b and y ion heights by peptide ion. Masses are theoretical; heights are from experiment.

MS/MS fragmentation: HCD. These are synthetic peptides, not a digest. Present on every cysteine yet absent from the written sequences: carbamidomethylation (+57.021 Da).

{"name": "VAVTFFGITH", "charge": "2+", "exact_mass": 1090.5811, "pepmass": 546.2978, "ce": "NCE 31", "data": [[156.077,31,"y(1)"],[171.113,100,"b(2)"],[257.124,63,"y(2)"],[270.181,15,"b(3)"],[361.187,3,"y(6)²⁺"],[370.208,8,"y(3)"],[371.229,8,"b(4)"],[411.711,2,"y(7)²⁺"],[427.230,34,"y(4)"],[518.297,1,"b(5)"],[574.298,45,"y(5)"],[665.366,2,"b(6)"],[721.367,42,"y(6)"],[822.414,60,"y(7)"],[921.483,26,"y(8)"],[992.520,14,"y(9)"]]}

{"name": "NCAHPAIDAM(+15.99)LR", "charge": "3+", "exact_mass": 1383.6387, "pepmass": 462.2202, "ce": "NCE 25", "data": [[175.119,6,"y(1)"],[218.123,2,"y(3)²⁺"],[253.641,13,"y(4)²⁺"],[275.081,19,"b(2)"],[288.203,16,"y(2)"],[311.155,19,"y(5)²⁺"],[326.137,17,"b(6)²⁺"],[346.118,5,"b(3)"],[367.697,5,"y(6)²⁺"],[382.679,2,"b(7)²⁺"],[435.238,22,"y(3)"],[440.193,2,"b(8)²⁺"],[451.742,39,"y(8)²⁺"],[483.177,14,"b(4)"],[506.276,44,"y(4)"],[520.271,14,"y(9)²⁺"],[555.790,39,"y(10)²⁺"],[621.302,100,"y(5)"],[635.805,54,"y(11)²⁺"],[651.267,11,"b(6)"],[734.387,26,"y(6)"],[764.351,3,"b(7)"],[805.424,9,"y(7)"],[902.476,62,"y(8)"]]}

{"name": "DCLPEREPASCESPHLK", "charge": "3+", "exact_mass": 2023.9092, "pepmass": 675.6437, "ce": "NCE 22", "data": [[147.113,2,"y(1)"],[260.197,1,"y(2)"],[276.065,30,"b(2)"],[389.149,14,"b(3)"],[435.711,1,"y(7)²⁺"],[450.698,1,"b(7)²⁺"],[479.227,5,"y(8)²⁺"],[494.309,2,"y(4)"],[534.743,3,"b(9)²⁺"],[563.271,4,"y(10)²⁺"],[578.259,2,"b(10)²⁺"],[581.341,3,"y(5)"],[658.274,1,"b(11)²⁺"],[710.383,3,"y(6)"],[722.795,1,"b(12)²⁺"],[770.365,2,"y(13)²⁺"],[818.891,100,"y(14)²⁺"],[870.414,3,"y(7)"],[875.433,21,"y(15)²⁺"],[883.367,2,"b(15)²⁺"],[900.388,2,"b(7)"],[957.446,4,"y(8)"],[1068.478,2,"b(9)"]]}

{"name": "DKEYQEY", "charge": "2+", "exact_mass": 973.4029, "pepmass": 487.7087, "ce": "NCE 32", "data": [[182.081,100,"y(1)"],[244.129,15,"b(2)"],[332.650,4,"b(5)²⁺"],[373.172,21,"b(3)"],[397.172,7,"b(6)²⁺"],[439.182,3,"y(3)"],[536.235,15,"b(4)"],[664.294,12,"b(5)"],[793.336,9,"b(6)"]]}

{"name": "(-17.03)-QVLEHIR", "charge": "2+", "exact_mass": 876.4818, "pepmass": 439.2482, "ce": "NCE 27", "data": [[175.119,36,"y(1)"],[211.108,5,"b(2)"],[277.656,19,"y(4)²⁺"],[288.203,43,"y(2)"],[324.192,28,"b(3)"],[334.198,76,"y(5)²⁺"],[383.732,3,"y(6)²⁺"],[425.262,100,"y(3)"],[554.305,81,"y(4)"],[590.293,23,"b(5)"],[667.389,26,"y(5)"],[703.377,5,"b(6)"]]}

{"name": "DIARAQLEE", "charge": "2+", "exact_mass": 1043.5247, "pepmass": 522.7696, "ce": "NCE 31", "data": [[148.060,72,"y(1)"],[229.118,20,"b(2)"],[277.103,13,"y(2)"],[300.155,5,"b(3)"],[328.180,14,"b(6)²⁺"],[384.722,8,"b(7)²⁺"],[390.187,7,"y(3)"],[449.243,6,"b(8)²⁺"],[456.257,10,"b(4)"],[527.294,7,"b(5)"],[655.352,88,"b(6)"],[745.384,6,"y(6)"],[768.436,100,"b(7)"],[816.421,62,"y(7)"],[897.479,78,"b(8)"]]}

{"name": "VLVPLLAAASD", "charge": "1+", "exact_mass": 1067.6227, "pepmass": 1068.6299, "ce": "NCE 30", "data": [[213.160,51,"b(2)"],[221.077,11,"y(2)"],[312.228,14,"b(3)"],[363.151,11,"y(4)"],[409.281,15,"b(4)"],[522.365,35,"b(5)"],[547.272,11,"y(6)"],[635.449,32,"b(6)"],[706.486,35,"b(7)"],[757.409,100,"y(8)"],[777.523,31,"b(8)"],[848.560,14,"b(9)"],[856.477,11,"y(9)"]]}

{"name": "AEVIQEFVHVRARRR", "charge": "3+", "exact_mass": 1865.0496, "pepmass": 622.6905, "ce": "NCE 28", "data": [[175.119,47,"y(1)"],[201.087,89,"b(2)"],[300.155,62,"b(3)"],[331.220,4,"y(2)"],[413.239,16,"b(4)"],[475.797,7,"y(7)²⁺"],[525.331,5,"y(8)²⁺"],[541.298,3,"b(5)"],[598.865,26,"y(9)²⁺"],[663.387,38,"y(10)²⁺"],[727.416,100,"y(11)²⁺"],[768.426,3,"b(13)²⁺"],[783.958,62,"y(12)²⁺"],[846.476,30,"b(14)²⁺"],[898.014,4,"y(14)²⁺"]]}

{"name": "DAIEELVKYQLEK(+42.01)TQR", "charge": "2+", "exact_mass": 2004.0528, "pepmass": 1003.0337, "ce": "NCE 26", "data": [[175.119,8,"y(1)"],[187.071,3,"b(2)"],[300.155,15,"b(3)"],[303.178,5,"y(2)"],[404.225,13,"y(3)"],[429.198,15,"b(4)"],[558.241,49,"b(5)"],[574.331,21,"y(4)"],[618.341,11,"y(9)²⁺"],[667.875,9,"y(10)²⁺"],[671.325,59,"b(6)"],[703.373,21,"y(5)"],[724.417,11,"y(11)²⁺"],[770.393,35,"b(7)"],[788.938,18,"y(12)²⁺"],[816.457,23,"y(6)"],[853.460,16,"y(13)²⁺"],[898.488,2,"b(8)"],[910.002,7,"y(14)²⁺"],[944.516,41,"y(7)"],[945.520,33,"y(15)²⁺"],[1061.551,18,"b(9)"],[1107.579,100,"y(8)"],[1189.610,7,"b(10)"],[1235.674,82,"y(9)"],[1302.694,4,"b(11)"],[1334.743,36,"y(10)"],[1431.737,4,"b(12)"],[1447.827,10,"y(11)"],[1576.869,7,"y(12)"],[1601.842,3,"b(13)"],[1705.912,5,"y(13)"]]}

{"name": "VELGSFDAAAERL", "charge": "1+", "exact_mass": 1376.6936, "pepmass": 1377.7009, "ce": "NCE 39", "data": [[229.118,43,"b(2)"],[288.203,31,"y(2)"],[342.202,6,"b(3)"],[399.224,5,"b(4)"],[417.246,5,"y(3)"],[486.256,4,"b(5)"],[488.283,7,"y(4)"],[559.320,9,"y(5)"],[630.357,100,"y(6)"],[745.384,5,"y(7)"],[748.351,5,"b(7)"],[1036.506,16,"y(10)"],[1149.590,14,"y(11)"],[1246.606,7,"b(12)"]]}

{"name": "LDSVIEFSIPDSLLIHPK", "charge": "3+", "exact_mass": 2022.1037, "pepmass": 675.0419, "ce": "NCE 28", "data": [[147.113,2,"y(1)"],[229.118,23,"b(2)"],[244.166,12,"y(2)"],[316.150,14,"b(3)"],[381.224,12,"y(3)"],[404.258,1,"y(7)²⁺"],[415.219,10,"b(4)"],[494.309,6,"y(4)"],[510.298,55,"y(9)²⁺"],[528.303,3,"b(5)"],[566.840,4,"y(10)²⁺"],[607.393,9,"y(5)"],[610.356,2,"y(11)²⁺"],[657.345,3,"b(6)"],[683.890,9,"y(12)²⁺"],[720.477,2,"y(6)"],[748.411,11,"y(13)²⁺"],[804.414,2,"b(7)"],[804.953,13,"y(14)²⁺"],[807.509,9,"y(7)"],[854.488,2,"y(15)²⁺"],[891.446,4,"b(8)"],[898.004,8,"y(16)²⁺"],[922.536,6,"y(8)"],[955.517,7,"y(17)²⁺"],[1004.530,1,"b(9)"],[1019.588,100,"y(9)"],[1132.672,5,"y(10)"],[1219.704,7,"y(11)"],[1366.773,4,"y(12)"],[1495.816,1,"y(13)"]]}

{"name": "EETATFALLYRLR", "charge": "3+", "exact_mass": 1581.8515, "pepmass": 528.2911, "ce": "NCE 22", "data": [[259.092,6,"b(2)"],[360.729,2,"y(5)²⁺"],[417.271,4,"y(6)²⁺"],[452.790,16,"y(7)²⁺"],[526.324,55,"y(8)²⁺"],[576.848,100,"y(9)²⁺"],[612.367,42,"y(10)²⁺"],[662.890,55,"y(11)²⁺"],[727.412,2,"y(12)²⁺"]]}